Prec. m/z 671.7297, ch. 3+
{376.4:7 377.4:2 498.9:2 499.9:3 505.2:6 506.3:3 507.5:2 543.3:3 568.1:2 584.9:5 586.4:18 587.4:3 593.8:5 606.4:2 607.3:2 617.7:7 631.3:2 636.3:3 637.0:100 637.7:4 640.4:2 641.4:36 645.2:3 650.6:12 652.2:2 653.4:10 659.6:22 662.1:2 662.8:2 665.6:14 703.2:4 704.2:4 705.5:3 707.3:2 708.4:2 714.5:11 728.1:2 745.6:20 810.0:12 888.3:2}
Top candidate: [TMT6plex]-LAEGGQASAATLQPLK[TMT6plex] (good)
Calculated mass: 2012.1672 Da
Error: +0.0 ppm
Bonds covered: 3 of 15
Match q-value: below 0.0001
Protein's organism: Mus musculus
Precursor neutral mass: 2012.167 Da
Peak annotations: y1+ = 376.4, y3+ = 586.4, y4+ = 714.5, b12++ = 650.6, b11-H2O++ = 584.9, b12-H2O++ = 641.4, b13-H2O++ = 705.5, y1+ 13C = 377.4, y3+ 13C = 587.4

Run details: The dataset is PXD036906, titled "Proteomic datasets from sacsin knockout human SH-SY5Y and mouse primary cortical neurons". Source species: Mus musculus. Proteolysis was carried out with trypsin. These are CID spectra. Fragment tolerance: 0.5 m/z.